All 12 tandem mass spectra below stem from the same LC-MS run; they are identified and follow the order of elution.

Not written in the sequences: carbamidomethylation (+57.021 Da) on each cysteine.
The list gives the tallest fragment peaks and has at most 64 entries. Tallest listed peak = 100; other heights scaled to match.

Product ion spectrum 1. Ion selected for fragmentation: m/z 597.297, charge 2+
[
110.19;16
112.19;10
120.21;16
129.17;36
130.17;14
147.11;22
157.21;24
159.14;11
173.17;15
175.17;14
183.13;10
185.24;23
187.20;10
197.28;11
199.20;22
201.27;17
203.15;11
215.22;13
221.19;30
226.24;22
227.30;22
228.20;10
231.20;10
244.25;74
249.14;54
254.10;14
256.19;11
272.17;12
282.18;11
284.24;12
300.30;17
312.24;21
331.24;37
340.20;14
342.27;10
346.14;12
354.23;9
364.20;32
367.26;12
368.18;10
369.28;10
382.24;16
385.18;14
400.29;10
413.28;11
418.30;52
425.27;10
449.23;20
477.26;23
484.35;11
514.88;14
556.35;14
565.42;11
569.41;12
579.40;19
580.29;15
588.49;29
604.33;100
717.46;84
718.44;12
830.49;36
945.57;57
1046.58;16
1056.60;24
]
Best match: M[+15.9949]TDIIWSSPK (99%)
Chemical formula: C53H84N12O17S; Bonds covered: 9 of 9; Protein match: Virion structural protein (SPN3US_0143, G5DEN6); Residues: 25-34; Measured neutral mass: 1192.579 Da; Stretches of unproven order: none
Assigned peaks:
[
110.19;16 ?
112.19;10 ?
120.21;16 ?
129.17;36 y1-H2O
130.17;14 ?
147.11;22 y1
157.21;24 ?
159.14;11 immonium W
173.17;15 ?
175.17;14 ?
183.13;10 ?
185.24;23 ?
187.20;10 ?
197.28;11 ?
199.20;22 ?
201.27;17 ?
203.15;11 ?
215.22;13 ?
221.19;30 a2
226.24;22 y2-H2O
227.30;22 ?
228.20;10 ?
231.20;10 b2-H2O
244.25;74 y2
249.14;54 b2
254.10;14 ?
256.19;11 ?
272.17;12 ?
282.18;11 ?
284.24;12 ?
300.30;17 ?
312.24;21 ?
331.24;37 y3
340.20;14 ?
342.27;10 ?
346.14;12 b3-H2O
354.23;9 ?
364.20;32 b3
367.26;12 ?
368.18;10 ?
369.28;10 ?
382.24;16 ?
385.18;14 ?
400.29;10 y4-H2O
413.28;11 ?
418.30;52 y4
425.27;10 ?
449.23;20 a4
477.26;23 b4
484.35;11 ?
514.88;14 ?
556.35;14 ?
565.42;11 ?
569.41;12 ?
579.40;19 ?
580.29;15 ?
588.49;29 p-H2O²⁺
604.33;100 y5
717.46;84 y6
718.44;12 y6+i
830.49;36 y7
945.57;57 y8
1046.58;16 y9
1056.60;24 ?
]

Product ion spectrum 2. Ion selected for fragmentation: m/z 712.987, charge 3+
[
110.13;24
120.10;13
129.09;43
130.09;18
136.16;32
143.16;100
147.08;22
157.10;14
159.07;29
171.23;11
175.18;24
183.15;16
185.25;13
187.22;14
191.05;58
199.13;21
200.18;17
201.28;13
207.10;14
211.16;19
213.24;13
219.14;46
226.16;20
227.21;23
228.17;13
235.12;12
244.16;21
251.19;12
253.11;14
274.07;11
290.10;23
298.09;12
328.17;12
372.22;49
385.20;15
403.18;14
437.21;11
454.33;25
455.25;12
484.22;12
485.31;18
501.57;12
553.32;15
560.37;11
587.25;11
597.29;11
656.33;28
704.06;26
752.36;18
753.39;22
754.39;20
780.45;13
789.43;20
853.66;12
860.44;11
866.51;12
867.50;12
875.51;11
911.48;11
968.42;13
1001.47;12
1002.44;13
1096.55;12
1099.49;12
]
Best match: SMAYSDVTWQDCAHLPQK (99%)
Chemical formula: C92H137N25O30S2; Bonds covered: 7 of 17; Protein match: Uncharacterized protein (SPN3US_0175, G5DER8); Residues: 36-53; Measured neutral mass: 2135.939 Da; Stretches of unproven order: S1-M2, Y4-W9, D11-H14, P16-Q17
Assigned peaks:
[
110.13;24 immonium H
120.10;13 ?
129.09;43 y1-H2O
130.09;18 ?
136.16;32 immonium Y
143.16;100 ?
147.08;22 y1
157.10;14 ?
159.07;29 immonium W
171.23;11 ?
175.18;24 ?
183.15;16 ?
185.25;13 ?
187.22;14 ?
191.05;58 a2
199.13;21 ?
200.18;17 ?
201.28;13 ?
207.10;14 ?
211.16;19 ?
213.24;13 ?
219.14;46 b2
226.16;20 ?
227.21;23 ?
228.17;13 ?
235.12;12 ?
244.16;21 ?
251.19;12 ?
253.11;14 ?
274.07;11 ?
290.10;23 b3
298.09;12 ?
328.17;12 ?
372.22;49 y3
385.20;15 ?
403.18;14 ?
437.21;11 ?
454.33;25 ?
455.25;12 ?
484.22;12 ?
485.31;18 y4
501.57;12 ?
553.32;15 ?
560.37;11 ?
587.25;11 ?
597.29;11 ?
656.33;28 ?
704.06;26 ?
752.36;18 ?
753.39;22 ?
754.39;20 ?
780.45;13 ?
789.43;20 ?
853.66;12 ?
860.44;11 ?
866.51;12 ?
867.50;12 ?
875.51;11 ?
911.48;11 ?
968.42;13 y8
1001.47;12 ?
1002.44;13 ?
1096.55;12 y9
1099.49;12 ?
]

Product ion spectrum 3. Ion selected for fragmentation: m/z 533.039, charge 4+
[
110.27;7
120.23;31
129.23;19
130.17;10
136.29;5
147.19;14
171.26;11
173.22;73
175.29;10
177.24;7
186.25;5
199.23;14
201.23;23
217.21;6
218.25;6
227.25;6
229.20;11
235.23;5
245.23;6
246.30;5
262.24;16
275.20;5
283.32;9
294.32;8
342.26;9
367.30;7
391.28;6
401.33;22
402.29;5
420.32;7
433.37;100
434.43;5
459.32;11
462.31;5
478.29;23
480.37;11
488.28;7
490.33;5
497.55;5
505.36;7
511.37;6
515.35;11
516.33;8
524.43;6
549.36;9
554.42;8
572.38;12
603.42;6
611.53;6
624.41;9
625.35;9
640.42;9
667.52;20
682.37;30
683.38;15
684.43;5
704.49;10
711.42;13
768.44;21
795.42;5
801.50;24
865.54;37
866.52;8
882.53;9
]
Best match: RPLLCAPGKPMLLGFSESR (99%)
Chemical formula: C94H157N27O25S2; Bonds covered: 12 of 18; Measured neutral mass: 2128.127 Da; Stretches of unproven order: R1-L3, P7-G8, K9-M11, S18-R19
Assigned peaks:
[
110.27;7 ?
120.23;31 immonium F
129.23;19 a1
130.17;10 ?
136.29;5 ?
147.19;14 ?
171.26;11 ?
173.22;73 ?
175.29;10 y1 or b3-H2O²⁺
177.24;7 ?
186.25;5 ?
199.23;14 ?
201.23;23 ?
217.21;6 ?
218.25;6 ?
227.25;6 ?
229.20;11 ?
235.23;5 ?
245.23;6 y2-NH3
246.30;5 ?
262.24;16 y2
275.20;5 ?
283.32;9 ?
294.32;8 ?
342.26;9 ?
367.30;7 b3
391.28;6 y3
401.33;22 ?
402.29;5 ?
420.32;7 ?
433.37;100 b8²⁺
434.43;5 ?
459.32;11 ?
462.31;5 b4-H2O
478.29;23 y4
480.37;11 b4
488.28;7 ?
490.33;5 ?
497.55;5 ?
505.36;7 ?
511.37;6 y9-H2O²⁺
515.35;11 ?
516.33;8 ?
524.43;6 ?
549.36;9 ?
554.42;8 ?
572.38;12 ?
603.42;6 ?
611.53;6 b11²⁺
624.41;9 ?
625.35;9 y5
640.42;9 b5
667.52;20 ?
682.37;30 y6
683.38;15 y6+i
684.43;5 ?
704.49;10 ?
711.42;13 b6
768.44;21 ?
795.42;5 y7
801.50;24 ?
865.54;37 b8
866.52;8 b8+i
882.53;9 ?
]

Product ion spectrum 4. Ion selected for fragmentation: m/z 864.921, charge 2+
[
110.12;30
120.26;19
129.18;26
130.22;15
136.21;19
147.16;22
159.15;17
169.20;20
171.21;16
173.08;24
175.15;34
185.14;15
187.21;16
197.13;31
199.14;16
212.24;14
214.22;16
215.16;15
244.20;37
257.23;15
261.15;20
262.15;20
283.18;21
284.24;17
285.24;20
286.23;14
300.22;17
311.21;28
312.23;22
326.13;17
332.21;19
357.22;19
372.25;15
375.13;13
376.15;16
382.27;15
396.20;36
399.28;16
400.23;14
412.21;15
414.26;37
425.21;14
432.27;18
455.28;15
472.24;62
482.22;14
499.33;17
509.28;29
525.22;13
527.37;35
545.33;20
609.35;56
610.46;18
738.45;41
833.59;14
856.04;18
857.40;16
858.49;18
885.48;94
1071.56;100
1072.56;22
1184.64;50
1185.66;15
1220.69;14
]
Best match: DGASTLLWFEHPAER (99%)
Chemical formula: C78H113N21O24; Bonds covered: 11 of 14; Measured neutral mass: 1727.827 Da; Stretches of unproven order: D1-G2, S4-T5, A13-E14
Assigned peaks:
[
110.12;30 immonium H
120.26;19 immonium F
129.18;26 ?
130.22;15 ?
136.21;19 ?
147.16;22 ?
159.15;17 immonium W
169.20;20 ?
171.21;16 ?
173.08;24 b2
175.15;34 y1
185.14;15 ?
187.21;16 ?
197.13;31 ?
199.14;16 ?
212.24;14 ?
214.22;16 ?
215.16;15 ?
244.20;37 b3
257.23;15 ?
261.15;20 ?
262.15;20 ?
283.18;21 ?
284.24;17 ?
285.24;20 ?
286.23;14 ?
300.22;17 ?
311.21;28 ?
312.23;22 ?
326.13;17 ?
332.21;19 ?
357.22;19 y3-H2O
372.25;15 ?
375.13;13 y3
376.15;16 ?
382.27;15 ?
396.20;36 ?
399.28;16 ?
400.23;14 ?
412.21;15 ?
414.26;37 b5-H2O
425.21;14 ?
432.27;18 b5
455.28;15 y4-NH3
472.24;62 y4
482.22;14 ?
499.33;17 ?
509.28;29 ?
525.22;13 ?
527.37;35 b6-H2O or y8-H2O²⁺
545.33;20 b6
609.35;56 y5
610.46;18 y5+i
738.45;41 y6
833.59;14 ?
856.04;18 p-H2O²⁺
857.40;16 ?
858.49;18 ?
885.48;94 y7
1071.56;100 y8
1072.56;22 y8+i
1184.64;50 y9
1185.66;15 y9+i
1220.69;14 ?
]

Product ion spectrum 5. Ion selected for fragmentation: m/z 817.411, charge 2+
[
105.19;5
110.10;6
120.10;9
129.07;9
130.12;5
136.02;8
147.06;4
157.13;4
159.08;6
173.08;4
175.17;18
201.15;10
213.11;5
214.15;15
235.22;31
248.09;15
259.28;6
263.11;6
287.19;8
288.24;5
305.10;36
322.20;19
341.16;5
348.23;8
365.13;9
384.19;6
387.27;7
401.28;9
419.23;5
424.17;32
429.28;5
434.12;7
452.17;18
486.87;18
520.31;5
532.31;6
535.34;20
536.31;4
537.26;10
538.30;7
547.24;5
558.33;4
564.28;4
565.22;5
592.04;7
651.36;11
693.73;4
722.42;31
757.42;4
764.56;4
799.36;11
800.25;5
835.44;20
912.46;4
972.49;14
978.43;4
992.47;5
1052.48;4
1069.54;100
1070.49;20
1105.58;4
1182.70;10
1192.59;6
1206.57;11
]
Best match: SCGFLPHIALSEFR (99%)
Chemical formula: C74H112N20O20S; Bonds covered: 11 of 13; Protein match: Uncharacterized protein (SPN3US_0233, G5DEX6); Residues: 29-42; Measured neutral mass: 1632.807 Da; Stretches of unproven order: S1-C2, S11-E12
Assigned peaks:
[
105.19;5 ?
110.10;6 immonium H
120.10;9 immonium F
129.07;9 ?
130.12;5 ?
136.02;8 ?
147.06;4 ?
157.13;4 y1-H2O
159.08;6 ?
173.08;4 ?
175.17;18 y1
201.15;10 ?
213.11;5 ?
214.15;15 ?
235.22;31 ?
248.09;15 b2
259.28;6 ?
263.11;6 ?
287.19;8 b3-H2O
288.24;5 ?
305.10;36 b3
322.20;19 y2
341.16;5 ?
348.23;8 ?
365.13;9 ?
384.19;6 ?
387.27;7 ?
401.28;9 ?
419.23;5 ?
424.17;32 a4
429.28;5 ?
434.12;7 b4-H2O
452.17;18 b4
486.87;18 y8²⁺
520.31;5 y4-H2O
532.31;6 ?
535.34;20 y9²⁺
536.31;4 ?
537.26;10 a5
538.30;7 y4
547.24;5 b5-H2O
558.33;4 ?
564.28;4 ?
565.22;5 b5
592.04;7 y10²⁺
651.36;11 y5
693.73;4 ?
722.42;31 y6
757.42;4 ?
764.56;4 ?
799.36;11 b7
800.25;5 b7+i
835.44;20 y7
912.46;4 b8
972.49;14 y8
978.43;4 ?
992.47;5 ?
1052.48;4 y9-NH3
1069.54;100 y9
1070.49;20 y9+i
1105.58;4 ?
1182.70;10 y10
1192.59;6 ?
1206.57;11 ?
]

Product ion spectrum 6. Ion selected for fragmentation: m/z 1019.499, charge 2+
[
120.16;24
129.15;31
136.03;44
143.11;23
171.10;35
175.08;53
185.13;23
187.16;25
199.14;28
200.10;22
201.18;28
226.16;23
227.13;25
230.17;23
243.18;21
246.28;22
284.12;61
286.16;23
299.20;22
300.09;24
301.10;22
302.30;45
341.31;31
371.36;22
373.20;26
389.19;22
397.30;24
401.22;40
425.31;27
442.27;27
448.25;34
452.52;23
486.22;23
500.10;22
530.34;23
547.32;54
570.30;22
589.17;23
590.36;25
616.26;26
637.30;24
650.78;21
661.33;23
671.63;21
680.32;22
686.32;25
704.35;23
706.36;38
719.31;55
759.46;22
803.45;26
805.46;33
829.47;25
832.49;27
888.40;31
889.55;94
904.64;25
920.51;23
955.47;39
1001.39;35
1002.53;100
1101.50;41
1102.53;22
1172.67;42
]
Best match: AVDNTDSYAVLGLGDVAMAR (99%)
Chemical formula: C86H140N24O31S; Bonds covered: 13 of 19; Measured neutral mass: 2036.983 Da; Stretches of unproven order: A1-V2, N4-D6, S7-Y8, G14-D15, A17-M18
Assigned peaks:
[
120.16;24 ?
129.15;31 ?
136.03;44 immonium Y
143.11;23 a2
171.10;35 b2
175.08;53 y1
185.13;23 ?
187.16;25 ?
199.14;28 ?
200.10;22 ?
201.18;28 ?
226.16;23 ?
227.13;25 ?
230.17;23 ?
243.18;21 ?
246.28;22 y2
284.12;61 ?
286.16;23 b3
299.20;22 ?
300.09;24 ?
301.10;22 ?
302.30;45 ?
341.31;31 ?
371.36;22 ?
373.20;26 ?
389.19;22 ?
397.30;24 ?
401.22;40 ?
425.31;27 ?
442.27;27 ?
448.25;34 y4
452.52;23 ?
486.22;23 ?
500.10;22 ?
530.34;23 y5-NH3
547.32;54 y5
570.30;22 ?
589.17;23 ?
590.36;25 ?
616.26;26 b6
637.30;24 ?
650.78;21 ?
661.33;23 ?
671.63;21 ?
680.32;22 ?
686.32;25 b7-NH3
704.35;23 ?
706.36;38 ?
719.31;55 y7
759.46;22 ?
803.45;26 ?
805.46;33 ?
829.47;25 ?
832.49;27 y8
888.40;31 ?
889.55;94 y9
904.64;25 ?
920.51;23 ?
955.47;39 ?
1001.39;35 ?
1002.53;100 y10
1101.50;41 y11
1102.53;22 y11+i
1172.67;42 y12
]

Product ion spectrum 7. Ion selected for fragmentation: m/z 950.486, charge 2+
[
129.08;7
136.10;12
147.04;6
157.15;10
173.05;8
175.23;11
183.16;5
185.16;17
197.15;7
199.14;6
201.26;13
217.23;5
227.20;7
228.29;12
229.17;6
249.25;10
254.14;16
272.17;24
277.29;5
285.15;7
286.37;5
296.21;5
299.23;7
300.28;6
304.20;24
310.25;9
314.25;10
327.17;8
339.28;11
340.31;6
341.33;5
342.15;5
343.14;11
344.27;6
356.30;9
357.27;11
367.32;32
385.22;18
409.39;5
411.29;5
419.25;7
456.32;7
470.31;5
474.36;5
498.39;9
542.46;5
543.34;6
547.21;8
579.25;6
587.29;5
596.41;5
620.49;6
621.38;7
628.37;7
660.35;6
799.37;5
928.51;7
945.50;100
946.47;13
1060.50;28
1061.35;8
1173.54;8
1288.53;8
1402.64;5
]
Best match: ALSLLNDIDPSTLQDER (99%)
Chemical formula: C80H134N22O31; Bonds covered: 13 of 16; Protein match: Uncharacterized protein (SPN3US_0107, G5DEK0); Residues: 22-38; Measured neutral mass: 1898.957 Da; Stretches of unproven order: A1-L2, P10-T12
Assigned peaks:
[
129.08;7 ?
136.10;12 ?
147.04;6 ?
157.15;10 a2 or y1-H2O
173.05;8 ?
175.23;11 y1
183.16;5 ?
185.16;17 b2
197.15;7 ?
199.14;6 ?
201.26;13 ?
217.23;5 ?
227.20;7 ?
228.29;12 ?
229.17;6 ?
249.25;10 ?
254.14;16 b3-H2O
272.17;24 b3
277.29;5 ?
285.15;7 ?
286.37;5 ?
296.21;5 ?
299.23;7 ?
300.28;6 ?
304.20;24 y2
310.25;9 ?
314.25;10 ?
327.17;8 ?
339.28;11 ?
340.31;6 ?
341.33;5 ?
342.15;5 ?
343.14;11 ?
344.27;6 ?
356.30;9 ?
357.27;11 a4
367.32;32 b4-H2O
385.22;18 b4
409.39;5 ?
411.29;5 ?
419.25;7 y3
456.32;7 ?
470.31;5 a5
474.36;5 ?
498.39;9 b5
542.46;5 ?
543.34;6 ?
547.21;8 y4
579.25;6 ?
587.29;5 y10²⁺
596.41;5 ?
620.49;6 ?
621.38;7 ?
628.37;7 ?
660.35;6 y5
799.37;5 ?
928.51;7 y8-NH3
945.50;100 y8
946.47;13 y8+i
1060.50;28 y9
1061.35;8 y9+i
1173.54;8 y10
1288.53;8 y11
1402.64;5 y12
]

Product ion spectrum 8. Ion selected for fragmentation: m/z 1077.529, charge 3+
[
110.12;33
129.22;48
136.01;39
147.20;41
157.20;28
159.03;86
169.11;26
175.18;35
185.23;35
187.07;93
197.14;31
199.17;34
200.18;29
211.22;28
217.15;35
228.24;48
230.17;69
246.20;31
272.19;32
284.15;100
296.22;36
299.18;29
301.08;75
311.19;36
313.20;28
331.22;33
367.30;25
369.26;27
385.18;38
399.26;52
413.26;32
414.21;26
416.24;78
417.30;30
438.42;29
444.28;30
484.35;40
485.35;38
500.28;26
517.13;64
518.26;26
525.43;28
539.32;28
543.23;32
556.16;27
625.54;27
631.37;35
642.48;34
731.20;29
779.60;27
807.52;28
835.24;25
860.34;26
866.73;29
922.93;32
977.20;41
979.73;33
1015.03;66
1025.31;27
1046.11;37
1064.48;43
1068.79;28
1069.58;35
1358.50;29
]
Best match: DANDTGSTDVQVALLTAQINHLQGHFAEHK (90%)
Chemical formula: C138H216N42O48; Bonds covered: 11 of 29; Measured neutral mass: 3229.565 Da; Stretches of unproven order: D1-A2, G6-Q11, V12-L14, L15-H25
Assigned peaks:
[
110.12;33 immonium H
129.22;48 y1-H2O
136.01;39 ?
147.20;41 y1
157.20;28 ?
159.03;86 a2
169.11;26 b2-H2O
175.18;35 ?
185.23;35 ?
187.07;93 b2
197.14;31 ?
199.17;34 ?
200.18;29 ?
211.22;28 ?
217.15;35 ?
228.24;48 ?
230.17;69 ?
246.20;31 ?
272.19;32 ?
284.15;100 y2
296.22;36 ?
299.18;29 ?
301.08;75 b3
311.19;36 ?
313.20;28 ?
331.22;33 ?
367.30;25 ?
369.26;27 ?
385.18;38 ?
399.26;52 ?
413.26;32 y3
414.21;26 ?
416.24;78 b4
417.30;30 b4+i
438.42;29 ?
444.28;30 ?
484.35;40 y4
485.35;38 ?
500.28;26 b5-NH3
517.13;64 b5
518.26;26 b5+i
525.43;28 ?
539.32;28 ?
543.23;32 ?
556.16;27 b6-H2O
625.54;27 ?
631.37;35 y5
642.48;34 ?
731.20;29 ?
779.60;27 ?
807.52;28 y7-H2O
835.24;25 ?
860.34;26 b9-NH3
866.73;29 ?
922.93;32 y16²⁺
977.20;41 ?
979.73;33 ?
1015.03;66 ?
1025.31;27 ?
1046.11;37 ?
1064.48;43 y19²⁺
1068.79;28 ?
1069.58;35 ?
1358.50;29 ?
]

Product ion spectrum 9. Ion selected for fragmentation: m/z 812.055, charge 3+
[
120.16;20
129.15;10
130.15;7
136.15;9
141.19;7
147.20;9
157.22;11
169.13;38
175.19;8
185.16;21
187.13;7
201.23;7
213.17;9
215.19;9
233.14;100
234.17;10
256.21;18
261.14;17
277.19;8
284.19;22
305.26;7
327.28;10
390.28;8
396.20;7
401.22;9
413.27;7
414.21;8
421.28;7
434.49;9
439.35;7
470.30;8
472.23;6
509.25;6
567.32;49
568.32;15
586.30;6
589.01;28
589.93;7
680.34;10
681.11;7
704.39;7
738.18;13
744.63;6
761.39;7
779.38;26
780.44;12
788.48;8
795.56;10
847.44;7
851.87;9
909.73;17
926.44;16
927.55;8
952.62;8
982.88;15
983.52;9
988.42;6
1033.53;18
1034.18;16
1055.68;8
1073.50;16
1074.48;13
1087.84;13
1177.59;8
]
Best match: M[+15.9949]IPDNSLSM[+15.9949]VQLFFPDPWHK (90%)
Chemical formula: C112H164N26O31S2; Bonds covered: 8 of 19; Measured neutral mass: 2433.143 Da; Stretches of unproven order: M1-I2, P3-L12, P15-D16
Assigned peaks:
[
120.16;20 immonium F
129.15;10 y1-H2O
130.15;7 ?
136.15;9 ?
141.19;7 ?
147.20;9 y1
157.22;11 ?
169.13;38 ?
175.19;8 ?
185.16;21 ?
187.13;7 ?
201.23;7 ?
213.17;9 ?
215.19;9 ?
233.14;100 a2
234.17;10 ?
256.21;18 ?
261.14;17 b2
277.19;8 ?
284.19;22 y2
305.26;7 ?
327.28;10 ?
390.28;8 y6²⁺
396.20;7 ?
401.22;9 ?
413.27;7 ?
414.21;8 ?
421.28;7 ?
434.49;9 ?
439.35;7 ?
470.30;8 y3
472.23;6 ?
509.25;6 ?
567.32;49 y4
568.32;15 y4+i
586.30;6 ?
589.01;28 ?
589.93;7 ?
680.34;10 ?
681.11;7 ?
704.39;7 ?
738.18;13 ?
744.63;6 ?
761.39;7 y6-H2O
779.38;26 y6
780.44;12 y6+i
788.48;8 ?
795.56;10 ?
847.44;7 ?
851.87;9 ?
909.73;17 ?
926.44;16 y7
927.55;8 y7+i
952.62;8 ?
982.88;15 b17²⁺
983.52;9 ?
988.42;6 ?
1033.53;18 ?
1034.18;16 ?
1055.68;8 ?
1073.50;16 y8
1074.48;13 y8+i
1087.84;13 y18²⁺
1177.59;8 ?
]

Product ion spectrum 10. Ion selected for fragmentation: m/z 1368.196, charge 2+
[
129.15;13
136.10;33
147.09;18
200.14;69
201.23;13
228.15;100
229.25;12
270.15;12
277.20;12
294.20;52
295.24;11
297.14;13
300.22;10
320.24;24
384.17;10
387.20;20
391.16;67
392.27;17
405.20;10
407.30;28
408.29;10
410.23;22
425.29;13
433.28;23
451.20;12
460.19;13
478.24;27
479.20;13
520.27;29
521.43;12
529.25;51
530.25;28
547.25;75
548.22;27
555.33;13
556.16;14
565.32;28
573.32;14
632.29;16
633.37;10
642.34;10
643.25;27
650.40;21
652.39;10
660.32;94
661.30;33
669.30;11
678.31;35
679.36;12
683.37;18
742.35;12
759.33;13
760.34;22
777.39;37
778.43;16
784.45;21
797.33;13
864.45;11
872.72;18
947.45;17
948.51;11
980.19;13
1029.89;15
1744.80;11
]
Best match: NIYSSIVSQPEDNVNKYTYLIFK (99%)
Chemical formula: C126H191N29O39; Bonds covered: 15 of 22; Protein match: SH3 fold domain-containing protein (SPN3US_0017, G5DEB0); Residues: 52-74; Measured neutral mass: 2734.377 Da; Stretches of unproven order: N1-I2, P10-K16
Assigned peaks:
[
129.15;13 y1-H2O
136.10;33 immonium Y
147.09;18 y1
200.14;69 a2
201.23;13 ?
228.15;100 b2
229.25;12 ?
270.15;12 ?
277.20;12 y2-NH3
294.20;52 y2
295.24;11 ?
297.14;13 ?
300.22;10 ?
320.24;24 ?
384.17;10 ?
387.20;20 ?
391.16;67 b3
392.27;17 b3+i
405.20;10 ?
407.30;28 y3
408.29;10 y3+i
410.23;22 ?
425.29;13 ?
433.28;23 ?
451.20;12 ?
460.19;13 b4-H2O
478.24;27 b4
479.20;13 ?
520.27;29 y4
521.43;12 y4+i
529.25;51 ?
530.25;28 ?
547.25;75 b5-H2O
548.22;27 ?
555.33;13 ?
556.16;14 ?
565.32;28 b5
573.32;14 ?
632.29;16 ?
633.37;10 ?
642.34;10 ?
643.25;27 ?
650.40;21 a6
652.39;10 ?
660.32;94 b6-H2O
661.30;33 b6-H2O+i
669.30;11 ?
678.31;35 b6
679.36;12 b6+i
683.37;18 y5
742.35;12 ?
759.33;13 b7-H2O or y12²⁺
760.34;22 b7-NH3
777.39;37 b7
778.43;16 b7+i
784.45;21 y6
797.33;13 ?
864.45;11 b8
872.72;18 y14²⁺
947.45;17 y7
948.51;11 y7+i
980.19;13 y16²⁺
1029.89;15 ?
1744.80;11 ?
]

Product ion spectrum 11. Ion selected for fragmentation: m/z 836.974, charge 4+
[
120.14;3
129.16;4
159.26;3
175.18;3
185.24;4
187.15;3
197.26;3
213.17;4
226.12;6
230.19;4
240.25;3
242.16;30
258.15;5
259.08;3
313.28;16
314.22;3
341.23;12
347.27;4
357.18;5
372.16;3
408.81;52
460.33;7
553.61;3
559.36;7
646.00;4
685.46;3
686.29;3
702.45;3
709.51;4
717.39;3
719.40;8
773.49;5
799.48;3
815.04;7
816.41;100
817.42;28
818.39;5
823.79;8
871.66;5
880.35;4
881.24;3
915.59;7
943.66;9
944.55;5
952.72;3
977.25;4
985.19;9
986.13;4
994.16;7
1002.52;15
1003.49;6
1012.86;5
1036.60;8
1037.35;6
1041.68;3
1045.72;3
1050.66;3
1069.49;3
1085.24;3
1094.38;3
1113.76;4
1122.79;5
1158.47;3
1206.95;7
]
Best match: AGLVPFTLHKPLLEQLQTLSGVSVPCVITAR (99%)
Chemical formula: C152H254N40O42S; Bonds covered: 16 of 30; Measured neutral mass: 3343.867 Da; Stretches of unproven order: A1-G2, P5-L8, H9-Q17, S20-G21, T29-A30
Assigned peaks:
[
120.14;3 immonium F
129.16;4 b2
159.26;3 ?
175.18;3 y1
185.24;4 ?
187.15;3 ?
197.26;3 ?
213.17;4 ?
226.12;6 ?
230.19;4 ?
240.25;3 ?
242.16;30 b3
258.15;5 ?
259.08;3 ?
313.28;16 a4
314.22;3 ?
341.23;12 b4
347.27;4 y3
357.18;5 ?
372.16;3 ?
408.81;52 y7²⁺
460.33;7 y4
553.61;3 ?
559.36;7 y5
646.00;4 ?
685.46;3 ?
686.29;3 ?
702.45;3 ?
709.51;4 ?
717.39;3 ?
719.40;8 y6
773.49;5 ?
799.48;3 b8
815.04;7 ?
816.41;100 y7
817.42;28 y7+i
818.39;5 ?
823.79;8 ?
871.66;5 ?
880.35;4 ?
881.24;3 ?
915.59;7 y8
943.66;9 b17²⁺
944.55;5 ?
952.72;3 ?
977.25;4 ?
985.19;9 b18-H2O²⁺
986.13;4 ?
994.16;7 b18²⁺
1002.52;15 y9
1003.49;6 y9+i
1012.86;5 ?
1036.60;8 ?
1037.35;6 ?
1041.68;3 ?
1045.72;3 ?
1050.66;3 b19²⁺
1069.49;3 ?
1085.24;3 ?
1094.38;3 ?
1113.76;4 ?
1122.79;5 b21²⁺
1158.47;3 ?
1206.95;7 ?
]

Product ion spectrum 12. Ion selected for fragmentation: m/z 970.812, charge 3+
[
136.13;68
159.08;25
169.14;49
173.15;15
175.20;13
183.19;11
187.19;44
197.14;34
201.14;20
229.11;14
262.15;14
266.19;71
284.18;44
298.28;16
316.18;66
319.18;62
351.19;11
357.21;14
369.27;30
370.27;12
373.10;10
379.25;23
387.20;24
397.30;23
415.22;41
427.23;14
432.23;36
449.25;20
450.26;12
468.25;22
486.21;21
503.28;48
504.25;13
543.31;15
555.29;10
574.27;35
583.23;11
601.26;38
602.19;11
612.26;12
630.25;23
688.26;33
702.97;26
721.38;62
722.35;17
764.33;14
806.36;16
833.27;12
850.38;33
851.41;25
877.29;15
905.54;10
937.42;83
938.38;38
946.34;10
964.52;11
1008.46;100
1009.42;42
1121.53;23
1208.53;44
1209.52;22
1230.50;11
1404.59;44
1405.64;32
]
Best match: SVEVQSPDCLDYLPVSIASEFAAIGSR (99%)
Chemical formula: C127H200N32O44S; Bonds covered: 19 of 26; Protein match: Uncharacterized protein (SPN3US_0169, G5DER2); Residues: 1020-1046; Measured neutral mass: 2909.414 Da; Stretches of unproven order: S1-V2, P7-D11, Y12-L13, P14-V15
Assigned peaks:
[
136.13;68 immonium Y
159.08;25 a2
169.14;49 ?
173.15;15 ?
175.20;13 y1
183.19;11 ?
187.19;44 b2
197.14;34 ?
201.14;20 ?
229.11;14 ?
262.15;14 y2
266.19;71 ?
284.18;44 ?
298.28;16 ?
316.18;66 b3
319.18;62 y3
351.19;11 ?
357.21;14 ?
369.27;30 ?
370.27;12 ?
373.10;10 ?
379.25;23 ?
387.20;24 a4
397.30;23 ?
415.22;41 b4
427.23;14 ?
432.23;36 y4
449.25;20 ?
450.26;12 ?
468.25;22 ?
486.21;21 y5-NH3
503.28;48 y5
504.25;13 y5+i
543.31;15 b5
555.29;10 ?
574.27;35 y6
583.23;11 ?
601.26;38 ?
602.19;11 ?
612.26;12 b6-H2O
630.25;23 b6
688.26;33 ?
702.97;26 y14²⁺
721.38;62 y7
722.35;17 y7+i
764.33;14 ?
806.36;16 ?
833.27;12 ?
850.38;33 y8
851.41;25 ?
877.29;15 ?
905.54;10 ?
937.42;83 y9
938.38;38 y9+i
946.34;10 ?
964.52;11 ?
1008.46;100 y10
1009.42;42 y10+i
1121.53;23 y11
1208.53;44 y12
1209.52;22 y12+i
1230.50;11 b11
1404.59;44 y14
1405.64;32 y14+i
]

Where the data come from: Material from Salmonella phage SPN3US was analysed. Peptides were produced with trypsin as the protease. Source instrument: Orbitrap Fusion Lumos. Fragments were measured at unit resolution, so match them within 0.5 m/z.